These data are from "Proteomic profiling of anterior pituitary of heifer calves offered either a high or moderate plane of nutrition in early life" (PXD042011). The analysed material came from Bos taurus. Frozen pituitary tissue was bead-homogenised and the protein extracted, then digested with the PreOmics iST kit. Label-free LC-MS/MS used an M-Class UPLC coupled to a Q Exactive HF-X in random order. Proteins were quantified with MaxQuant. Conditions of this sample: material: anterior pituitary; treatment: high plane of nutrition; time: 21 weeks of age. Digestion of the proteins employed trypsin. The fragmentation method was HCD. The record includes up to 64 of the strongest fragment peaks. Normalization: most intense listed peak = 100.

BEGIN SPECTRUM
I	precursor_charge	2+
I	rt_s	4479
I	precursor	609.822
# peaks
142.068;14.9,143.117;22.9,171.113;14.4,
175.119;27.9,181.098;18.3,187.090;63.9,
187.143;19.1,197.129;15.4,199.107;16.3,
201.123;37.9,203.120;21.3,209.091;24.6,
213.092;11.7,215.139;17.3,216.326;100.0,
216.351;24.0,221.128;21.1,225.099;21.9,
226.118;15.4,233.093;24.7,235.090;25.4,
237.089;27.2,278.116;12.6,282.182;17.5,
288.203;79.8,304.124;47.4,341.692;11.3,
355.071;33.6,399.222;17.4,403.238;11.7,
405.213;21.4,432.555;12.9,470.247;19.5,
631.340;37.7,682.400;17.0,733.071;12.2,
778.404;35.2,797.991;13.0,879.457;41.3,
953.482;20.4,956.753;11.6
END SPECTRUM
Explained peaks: y2 at 288.203, y7 at 879.457, y5 at 631.340, y6 at 778.404, y1 at 175.119, b2-H2O at 209.091, a2 at 199.107
Proposed sequence: EPITFDLDIR
Estimated probability: 0.99
Molecular formula: C55H87N13O18 | Matched intensity: 25% | Bond coverage: 5 of 9 | From protein: FRAS1-related extracellular matrix protein 2 (FREM2, F1MFH3) | Position in protein: 2836-2845 | Observed mass: 1217.629 Da